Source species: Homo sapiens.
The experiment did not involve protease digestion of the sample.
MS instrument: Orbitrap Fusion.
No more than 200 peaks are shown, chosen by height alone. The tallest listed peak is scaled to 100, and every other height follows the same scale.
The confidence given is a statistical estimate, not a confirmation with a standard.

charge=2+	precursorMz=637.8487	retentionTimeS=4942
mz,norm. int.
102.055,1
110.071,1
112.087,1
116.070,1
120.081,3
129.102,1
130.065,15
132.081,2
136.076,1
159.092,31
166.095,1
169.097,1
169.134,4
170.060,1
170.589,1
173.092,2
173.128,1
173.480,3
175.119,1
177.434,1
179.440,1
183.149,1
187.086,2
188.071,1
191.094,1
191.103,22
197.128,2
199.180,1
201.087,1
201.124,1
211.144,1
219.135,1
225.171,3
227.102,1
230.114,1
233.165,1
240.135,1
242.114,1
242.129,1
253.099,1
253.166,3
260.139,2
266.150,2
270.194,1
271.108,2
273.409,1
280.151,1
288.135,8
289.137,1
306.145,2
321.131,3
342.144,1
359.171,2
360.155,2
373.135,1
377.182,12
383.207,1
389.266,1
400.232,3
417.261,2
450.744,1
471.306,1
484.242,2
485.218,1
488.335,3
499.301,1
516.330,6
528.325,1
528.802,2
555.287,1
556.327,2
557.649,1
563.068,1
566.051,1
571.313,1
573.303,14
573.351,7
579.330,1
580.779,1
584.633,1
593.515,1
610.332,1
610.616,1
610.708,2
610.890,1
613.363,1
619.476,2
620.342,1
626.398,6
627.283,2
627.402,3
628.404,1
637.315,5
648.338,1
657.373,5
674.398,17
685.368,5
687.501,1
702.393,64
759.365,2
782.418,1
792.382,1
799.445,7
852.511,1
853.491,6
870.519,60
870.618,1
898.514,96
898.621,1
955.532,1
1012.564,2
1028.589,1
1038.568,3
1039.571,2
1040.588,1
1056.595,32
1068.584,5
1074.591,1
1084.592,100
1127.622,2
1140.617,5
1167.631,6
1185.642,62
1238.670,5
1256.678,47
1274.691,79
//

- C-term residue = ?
  A, that is, alanine.

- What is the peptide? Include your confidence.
  RLFVGEPVWTA
Confidence: very strong

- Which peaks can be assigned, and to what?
  102.06 is imm E | 112.09 is imm R-NH3 | 120.08 is imm F | 159.09 is imm W | 169.13 is internal PV-CO | 173.09 is y2-H2O | 191.10 is y2 | 197.13 is internal PV | 227.10 is internal EP | 253.17 is b2-NH3 | 260.14 is internal WT-CO | 270.19 is b2 | 288.14 is internal WT | 289.14 is internal WT iso1 | 359.17 is y3-H2O | 377.18 is y3 | 383.21 is internal PVW | 389.27 is a3 | 417.26 is b3 | 488.34 is a4 | 499.30 is b4-NH3 | 516.33 is b4 | 555.29 is y5-H2O | 556.33 is b5-NH3 | 573.30 is y5 | 573.35 is b5 | 674.40 is a6 | 685.37 is b6-NH3 | 702.39 is b6 | 759.37 is y7 | 782.42 is b7-NH3 | 799.45 is b7 | 870.52 is a8 | 898.51 is b8 | 1056.60 is a9 | 1084.59 is b9 | 1167.63 is b10-H2O | 1185.64 is b10 | 1274.69 is parent

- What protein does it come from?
  Acireductone dioxygenase (ADI1, Q9BV57), residues 147 to 157.

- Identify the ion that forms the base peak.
  m/z 1084.592 is assigned as b9, that is, the first 9 residues (RLFVGEPVW), charge 1+.

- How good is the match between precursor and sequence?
  That is an error of +0.7 ppm, since the calculated m/z is 637.8482.